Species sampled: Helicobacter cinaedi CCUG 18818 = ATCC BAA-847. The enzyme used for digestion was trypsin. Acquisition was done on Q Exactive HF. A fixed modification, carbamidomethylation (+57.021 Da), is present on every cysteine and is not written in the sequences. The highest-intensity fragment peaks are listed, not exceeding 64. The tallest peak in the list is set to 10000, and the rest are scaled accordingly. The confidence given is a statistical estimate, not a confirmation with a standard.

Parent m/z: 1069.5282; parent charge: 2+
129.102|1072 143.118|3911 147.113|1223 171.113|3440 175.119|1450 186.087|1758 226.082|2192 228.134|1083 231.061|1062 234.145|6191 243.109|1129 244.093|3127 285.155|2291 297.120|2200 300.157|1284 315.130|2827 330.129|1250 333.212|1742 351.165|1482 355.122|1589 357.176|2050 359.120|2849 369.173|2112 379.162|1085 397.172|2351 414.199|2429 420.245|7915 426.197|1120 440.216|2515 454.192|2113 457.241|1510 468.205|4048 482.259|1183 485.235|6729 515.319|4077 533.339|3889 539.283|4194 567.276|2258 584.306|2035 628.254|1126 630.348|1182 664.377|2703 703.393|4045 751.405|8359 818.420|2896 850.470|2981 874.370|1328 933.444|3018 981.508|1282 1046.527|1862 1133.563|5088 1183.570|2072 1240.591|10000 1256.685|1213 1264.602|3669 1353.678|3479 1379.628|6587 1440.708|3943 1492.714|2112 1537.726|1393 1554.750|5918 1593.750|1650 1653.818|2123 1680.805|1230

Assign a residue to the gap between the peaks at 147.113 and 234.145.
The residue matching the gap of 87.032 is serine (S), residue mass 87.032.

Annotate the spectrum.
y1 +K (147.11), y2 +S (234.15), y3 +V (333.21), y4 +S (420.25), y7 +SML (751.41), y8 +V (850.47), y9 +M (981.51), y11 +DS (1183.57), y12 +G (1240.59), y13 +L (1353.68), y14 +S (1440.71), y15 +N (1554.75), y16 +V (1653.82), b2 +GL (171.11), b3 +E (300.16), b4 +N (414.20), b5 +A (485.24), b6 +V (584.31), y1-H2O (129.10), y5-H2O (515.32), y15-NH3 (1537.73), b4-NH3 (397.17), b5-NH3 (468.21), b6-NH3 (567.28), a2 (143.12), a5 (457.24), internal NA (186.09), internal EN-H2O (226.08), internal EN (244.09), internal NAV (285.16), internal ENA-H2O (297.12), internal ENA (315.13), internal LEN (357.18)

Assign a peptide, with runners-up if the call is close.
GLENAVNSLGDSMVSMLSVSK
Probability correct: 0.99
Alternative assignments: none

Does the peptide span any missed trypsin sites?
No missed sites.

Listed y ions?
y1, y2, y3, y4, y7, y8, y9, y11, y12, y13, y14, y15 and y16.

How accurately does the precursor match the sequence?
The calculated value is m/z 1069.5270, and the resulting error is +1.1 ppm.

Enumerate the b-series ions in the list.
b2, b3, b4, b5 and b6.